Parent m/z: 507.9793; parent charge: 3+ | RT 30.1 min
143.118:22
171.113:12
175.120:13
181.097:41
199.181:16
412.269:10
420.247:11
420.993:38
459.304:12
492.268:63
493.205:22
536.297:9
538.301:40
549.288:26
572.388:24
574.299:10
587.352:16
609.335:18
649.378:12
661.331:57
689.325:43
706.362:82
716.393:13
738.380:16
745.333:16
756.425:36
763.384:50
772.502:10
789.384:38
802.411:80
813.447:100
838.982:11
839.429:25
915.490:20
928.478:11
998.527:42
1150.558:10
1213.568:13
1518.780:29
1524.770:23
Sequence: RIHELTSLIVK(cam)R 40%
Explained peaks:
ion	m/z
y4+	572.388
y1+	175.120
y3+	459.304
b5+	649.378
y6+	772.502
b4+	536.297

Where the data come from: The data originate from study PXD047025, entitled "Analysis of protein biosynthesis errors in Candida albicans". This one is from Candida albicans. The study develops mass spectrometry and bioinformatics pipelines to detect low-level amino acid misincorporation across the Candida albicans proteome. It compares a wild-type strain with an engineered strain that misincorporates leucine at high levels at CUG codons. Each lysate was split into 8 gel fractions, and the fractions were reinjected using exclusion lists. The digestion used trypsin. Data were collected on Q Exactive.